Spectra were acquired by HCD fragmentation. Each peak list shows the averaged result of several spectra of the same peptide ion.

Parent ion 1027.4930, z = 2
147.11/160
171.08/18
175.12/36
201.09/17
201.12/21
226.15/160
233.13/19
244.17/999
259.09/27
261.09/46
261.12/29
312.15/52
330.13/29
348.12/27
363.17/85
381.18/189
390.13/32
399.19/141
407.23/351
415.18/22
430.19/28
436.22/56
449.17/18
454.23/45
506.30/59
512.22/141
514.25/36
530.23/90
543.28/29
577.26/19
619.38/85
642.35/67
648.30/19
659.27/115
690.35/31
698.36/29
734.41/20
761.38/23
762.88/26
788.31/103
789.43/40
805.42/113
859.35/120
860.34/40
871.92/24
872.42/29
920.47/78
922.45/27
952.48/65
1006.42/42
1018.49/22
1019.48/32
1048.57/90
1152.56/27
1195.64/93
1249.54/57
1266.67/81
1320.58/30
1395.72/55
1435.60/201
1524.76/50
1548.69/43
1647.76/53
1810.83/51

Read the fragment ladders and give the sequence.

The neutral mass calculated from the precursor m/z 1027.4930 and charge 2+ is 2052.971 Da.

Start at 19.018 (water plus a proton) and follow the y series from the C-terminus:
y1 147.11: +128.09 = K
y2 244.17: +97.06 = P
y3 407.23: +163.06 = Y
y4 506.30: +99.07 = V
y5 619.38: +113.08 = L/I
y6 734.41: +115.03 = D
y 920.47: +186.06 = a gap that may be W, or A + D, or E + G (this step gives no order)
y 1048.57: +128.10 = K
y 1195.64: +147.07 = F
y 1266.67: +71.03 = A
y 1395.72: +129.05 = E
y 1524.76: +129.04 = E
The last y ion falls 529.22 short of MH+, which corresponds to a gap, not read here

b ladder, starting at 1.007 for a proton, read from the N-terminus:
b 312.15: +311.14 = a gap, not read here
b 399.19: +87.04 = S
b 530.23: +131.04 = M
b 659.27: +129.04 = E
b 788.31: +129.04 = E
b 859.35: +71.04 = A
b 1006.42: +147.07 = F
b 1249.54: +243.12 = a gap that may be D + K, or G + W, or R + S (this step gives no order)
b 1320.58: +71.04 = A
b 1435.60: +115.02 = D
b 1548.69: +113.09 = L/I
b 1647.76: +99.07 = V
b 1810.83: +163.07 = Y
From the last b ion to the whole peptide (MH+, less water): 225.14 = a gap that may be K + P (this step gives no order)

The complement of y 920.47 lies 115.02 from b 1249.54: D

That gives [311.14]SMEEAFKDADLVYPK; these steps do not settle the rest. Read L as L or I.

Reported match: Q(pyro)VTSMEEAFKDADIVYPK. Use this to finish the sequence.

The gap of 311.14 is Q(pyro)VT, calculated 311.148.
Calculated mass 2052.971 Da; observed 2052.971 Da.

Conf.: very high, 99%
Peak assignments: [(147.11, "y1"), (201.09, "int. EA"), (201.12, "int. VT"), (226.15, "y2-H2O"), (233.13, "int. YP-CO"), (244.17, "y2"), (259.09, "int. EE"), (261.09, "int. ME"), (261.12, "int. YP"), (312.15, "b3"), (330.13, "int. EEA"), (348.12, "int. SME"), (381.18, "b4-H2O"), (390.13, "int. MEE"), (399.19, "b4"), (407.23, "y3"), (415.18, "int. DADI"), (430.19, "int. KDAD"), (449.17, "int. TSME"), (506.30, "y4"), (512.22, "b5-H2O"), (530.23, "b5"), (619.38, "y5"), (659.27, "b6"), (698.36, "y12^2"), (734.41, "y6"), (762.88, "y13^2"), (788.31, "b7"), (859.35, "b8"), (860.34, "b8 isotope"), (871.92, "y15^2"), (872.42, "y15^2 isotope"), (920.47, "y8"), (922.45, "y16^2"), (1006.42, "b9"), (1018.49, "precursor-H2O^2"), (1048.57, "y9"), (1195.64, "y10"), (1249.54, "b11"), (1266.67, "y11"), (1320.58, "b12"), (1395.72, "y12"), (1435.60, "b13"), (1524.76, "y13"), (1548.69, "b14"), (1647.76, "b15"), (1810.83, "b16")]